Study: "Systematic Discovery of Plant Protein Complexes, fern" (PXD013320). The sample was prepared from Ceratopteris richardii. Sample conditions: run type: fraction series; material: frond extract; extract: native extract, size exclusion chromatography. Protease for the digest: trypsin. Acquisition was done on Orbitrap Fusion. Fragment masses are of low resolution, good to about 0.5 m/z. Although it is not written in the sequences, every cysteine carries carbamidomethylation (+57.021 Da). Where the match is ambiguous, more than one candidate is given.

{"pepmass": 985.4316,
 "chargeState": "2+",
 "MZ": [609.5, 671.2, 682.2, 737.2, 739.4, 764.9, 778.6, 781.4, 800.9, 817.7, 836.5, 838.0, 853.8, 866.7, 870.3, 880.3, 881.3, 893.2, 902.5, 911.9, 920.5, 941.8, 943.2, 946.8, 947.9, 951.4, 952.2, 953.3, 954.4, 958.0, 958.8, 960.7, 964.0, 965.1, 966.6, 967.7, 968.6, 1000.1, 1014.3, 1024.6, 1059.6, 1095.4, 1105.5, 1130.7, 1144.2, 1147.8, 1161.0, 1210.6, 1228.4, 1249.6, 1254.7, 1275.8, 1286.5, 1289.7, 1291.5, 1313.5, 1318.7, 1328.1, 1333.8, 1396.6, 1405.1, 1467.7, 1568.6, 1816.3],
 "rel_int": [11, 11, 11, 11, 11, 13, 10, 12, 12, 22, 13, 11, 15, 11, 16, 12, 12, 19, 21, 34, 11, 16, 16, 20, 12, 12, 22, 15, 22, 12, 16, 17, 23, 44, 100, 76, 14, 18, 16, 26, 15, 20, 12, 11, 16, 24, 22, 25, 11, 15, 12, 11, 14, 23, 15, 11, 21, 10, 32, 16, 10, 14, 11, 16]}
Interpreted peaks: [(609.5, "y5"), (781.4, "y7"), (1024.6, "y9"), (1095.4, "y10"), (1210.6, "y11"), (1396.6, "y13"), (1467.7, "y14"), (1568.6, "y15"), (893.2, "y17++"), (1228.4, "b14-H2O")]
Proposed sequence: AGGSETAGEDAGWGDLFSSR
Posterior probability: 99%
Modifications: none
Theoretical neutral mass: 1968.8450 Da
Explained intensity: 14%
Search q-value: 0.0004
From protein: Major facilitator superfamily (MFS) profile domain-containing protein (KP509_06G082500, A0A8T2UMV9)
Position in protein: 319-338
Measured neutral mass: 1968.849 Da
Order taken from the database: A1-G3, S4-E5, G8-E9, G12-W13, G14-D15, L16-R20